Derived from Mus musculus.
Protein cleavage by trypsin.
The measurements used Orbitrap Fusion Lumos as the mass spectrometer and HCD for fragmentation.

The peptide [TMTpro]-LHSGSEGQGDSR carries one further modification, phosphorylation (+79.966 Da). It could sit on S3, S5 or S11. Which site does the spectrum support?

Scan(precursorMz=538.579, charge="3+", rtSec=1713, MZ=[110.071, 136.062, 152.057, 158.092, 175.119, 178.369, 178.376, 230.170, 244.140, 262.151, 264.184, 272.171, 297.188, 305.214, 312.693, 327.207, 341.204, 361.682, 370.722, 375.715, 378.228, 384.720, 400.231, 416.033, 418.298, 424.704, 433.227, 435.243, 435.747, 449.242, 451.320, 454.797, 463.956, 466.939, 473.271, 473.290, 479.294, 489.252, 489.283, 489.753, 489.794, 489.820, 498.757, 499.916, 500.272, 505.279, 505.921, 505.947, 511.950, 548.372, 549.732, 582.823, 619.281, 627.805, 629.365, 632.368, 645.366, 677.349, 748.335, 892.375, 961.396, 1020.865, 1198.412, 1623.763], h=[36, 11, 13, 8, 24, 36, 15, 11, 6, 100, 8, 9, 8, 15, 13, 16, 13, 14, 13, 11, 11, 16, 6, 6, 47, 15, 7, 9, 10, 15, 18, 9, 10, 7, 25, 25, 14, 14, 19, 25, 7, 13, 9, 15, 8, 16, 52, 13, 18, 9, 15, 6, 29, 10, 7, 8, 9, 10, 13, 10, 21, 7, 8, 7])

Evidence: b3++ at 361.682 and y9 at 892.375. Fits S3. Does not fit S5. ion(s): y2 at 262.151, b3++ at 361.682 and y6 at 619.281 | fits: S3 | does not fit: S11. The site of modification is S3; the peptide is [TMTpro]-LHS[Phospho]GSEGQGDSR.

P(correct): 0.99
Peak assignments: y1 at 175.12; y2 at 262.15; y6 at 619.28; y9 at 892.38; b1 at 418.30; b3++ at 361.68; y1-NH3 at 158.09; y2-H2O at 244.14; y10-H3PO4 at 961.40; y11-H3PO4++ at 549.73; b3-H3PO4++ at 312.69; b4-H3PO4++ at 341.20; b5-H3PO4++ at 384.72; b5-H2O++ at 424.70; b6-H3PO4++ at 449.24; b10-H3PO4++ at 627.81; prec-H3PO4+++ at 505.92; immonium H at 110.07; whole tag at 305.21